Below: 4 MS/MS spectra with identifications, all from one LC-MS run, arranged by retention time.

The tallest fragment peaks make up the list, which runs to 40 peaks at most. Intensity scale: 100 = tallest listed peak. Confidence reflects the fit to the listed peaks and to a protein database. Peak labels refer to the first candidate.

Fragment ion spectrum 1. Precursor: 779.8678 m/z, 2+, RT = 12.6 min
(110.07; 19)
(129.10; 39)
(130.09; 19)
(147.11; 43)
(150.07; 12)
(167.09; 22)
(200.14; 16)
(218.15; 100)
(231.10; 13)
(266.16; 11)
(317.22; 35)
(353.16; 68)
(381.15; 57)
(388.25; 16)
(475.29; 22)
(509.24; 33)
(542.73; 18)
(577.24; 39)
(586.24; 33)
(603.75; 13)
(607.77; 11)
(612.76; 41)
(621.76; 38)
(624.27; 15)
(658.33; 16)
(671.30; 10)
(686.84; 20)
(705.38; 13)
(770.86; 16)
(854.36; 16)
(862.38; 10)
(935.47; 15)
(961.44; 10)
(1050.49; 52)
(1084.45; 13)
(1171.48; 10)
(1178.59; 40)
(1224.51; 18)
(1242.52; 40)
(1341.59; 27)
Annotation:
mz,ion
147.11,y1
218.15,y2
317.22,y3
388.25,y4
475.29,y5
705.38,y7
935.47,y9
1050.49,y10
1178.59,y11
658.33,y12++
686.84,y13++
381.15,b4
509.24,b5
624.27,b6
854.36,b8
1084.45,b10
542.73,b10++
1171.48,b11
586.24,b11++
1242.52,b12
621.76,b12++
1341.59,b13
671.30,b13++
129.10,y1-H2O
130.09,y1-NH3
200.14,y2-H2O
577.24,b11-H2O++
1224.51,b12-H2O
612.76,b12-H2O++
353.16,a4
770.86,precursor-H2O++
231.10,int. TE
266.16,int. HK
110.07,Imm-H
Peptide matches:
#1 GEGHKDTETESAVAK (0.90)
Taxon: Homo sapiens

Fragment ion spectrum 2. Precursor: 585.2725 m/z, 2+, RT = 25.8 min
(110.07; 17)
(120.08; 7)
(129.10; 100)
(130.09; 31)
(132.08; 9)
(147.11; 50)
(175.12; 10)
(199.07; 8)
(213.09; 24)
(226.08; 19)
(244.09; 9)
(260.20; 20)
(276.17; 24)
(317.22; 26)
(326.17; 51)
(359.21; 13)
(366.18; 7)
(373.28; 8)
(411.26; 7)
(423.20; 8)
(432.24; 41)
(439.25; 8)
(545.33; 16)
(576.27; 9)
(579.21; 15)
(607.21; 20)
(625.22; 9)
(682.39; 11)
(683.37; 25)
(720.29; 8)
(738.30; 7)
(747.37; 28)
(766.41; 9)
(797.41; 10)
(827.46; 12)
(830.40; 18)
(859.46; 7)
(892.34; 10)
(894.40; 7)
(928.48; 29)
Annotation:
mz,ion
147.11,y1
260.20,y2
317.22,y3
432.24,y4
545.33,y5
682.39,y6
797.41,y7
244.09,b2
625.22,b5
738.30,b6
129.10,y1-H2O
130.09,y1-NH3
226.08,b2-H2O
607.21,b5-H2O
720.29,b6-H2O
892.34,b8-H2O
576.27,precursor-H2O++
366.18,int. DHL
110.07,Imm-H
Peptide matches:
#1 ENEDHLN[Deamidated]GLK (0.90)
Taxon: Homo sapiens

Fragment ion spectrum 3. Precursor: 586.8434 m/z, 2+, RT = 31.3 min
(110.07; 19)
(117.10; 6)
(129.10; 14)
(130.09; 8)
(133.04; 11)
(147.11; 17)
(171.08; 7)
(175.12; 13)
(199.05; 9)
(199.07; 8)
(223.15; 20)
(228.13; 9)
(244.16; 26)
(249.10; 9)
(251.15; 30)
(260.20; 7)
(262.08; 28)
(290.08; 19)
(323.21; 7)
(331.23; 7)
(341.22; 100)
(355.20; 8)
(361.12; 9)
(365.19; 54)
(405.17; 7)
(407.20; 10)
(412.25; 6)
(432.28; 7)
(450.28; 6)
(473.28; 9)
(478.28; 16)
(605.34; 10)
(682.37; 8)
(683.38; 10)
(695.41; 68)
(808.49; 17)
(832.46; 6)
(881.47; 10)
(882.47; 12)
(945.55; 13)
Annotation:
mz,ion
147.11,y1
244.16,y2
341.22,y3
412.25,y4
695.41,y7
808.49,y8
945.55,y9
473.28,y9++
228.13,b2
365.19,b3
478.28,b4
832.46,b8
129.10,y1-H2O
130.09,y1-NH3
323.21,y3-H2O
450.28,a4
223.15,int. HL-CO
251.15,int. HL
355.20,int. PVSA
110.07,Imm-H
Peptide matches:
#1 VQHLPVSAPPK (0.99)
Taxon: Homo sapiens
Likely co-fragmented peptide: C[Carbamidomethyl]EAQSYTAIK (2+), giving y2 260.20, b2 290.08, y3 331.23, b3 361.12, y4 432.28, y6 682.37, y8 881.47

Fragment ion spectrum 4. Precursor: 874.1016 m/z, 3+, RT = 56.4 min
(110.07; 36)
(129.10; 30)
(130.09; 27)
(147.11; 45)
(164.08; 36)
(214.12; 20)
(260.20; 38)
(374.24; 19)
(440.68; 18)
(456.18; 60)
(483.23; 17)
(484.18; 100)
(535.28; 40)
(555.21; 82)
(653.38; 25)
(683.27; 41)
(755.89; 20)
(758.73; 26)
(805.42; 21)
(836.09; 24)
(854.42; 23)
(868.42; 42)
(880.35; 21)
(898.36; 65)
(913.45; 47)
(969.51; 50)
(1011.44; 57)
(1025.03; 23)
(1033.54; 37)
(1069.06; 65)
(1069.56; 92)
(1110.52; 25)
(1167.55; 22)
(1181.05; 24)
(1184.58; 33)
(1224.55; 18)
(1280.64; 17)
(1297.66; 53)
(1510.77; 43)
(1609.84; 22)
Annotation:
mz,ion
147.11,y1
260.20,y2
374.24,y3
913.45,y8
1069.56,y9
535.28,y9++
1184.58,y10
1297.66,y11
1510.77,y13
755.89,y13++
1609.84,y14
805.42,y14++
969.51,y18++
1033.54,y19++
1069.06,y20++
484.18,b5
555.21,b6
683.27,b7
898.36,b10
1011.44,b11
1110.52,b12
1224.55,b13
854.42,b17++
1181.05,b23++
129.10,y1-H2O
130.09,y1-NH3
1167.55,y10-NH3
1280.64,y11-NH3
1025.03,y19-NH3++
880.35,b10-H2O
440.68,b10-H2O++
456.18,a5
868.42,precursor-NH3+++
214.12,int. VN
110.07,Imm-H
Peptide matches:
#1 N[Deamidated]SSGHAQGSAIVNVLDRPGPC[Carbamidomethyl]QNLK (0.99)
Taxon: Homo sapiens

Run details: The material is from Homo sapiens. The sample: clinical group: histologically normal; time: adult; material: heart; extract: SDS-PAGE gel protein fractionation; method: gel fractionation, LTQ Orbitrap Elite; fraction: 04. Digestion of the proteins employed trypsin. The spectra were recorded with HCD fragmentation.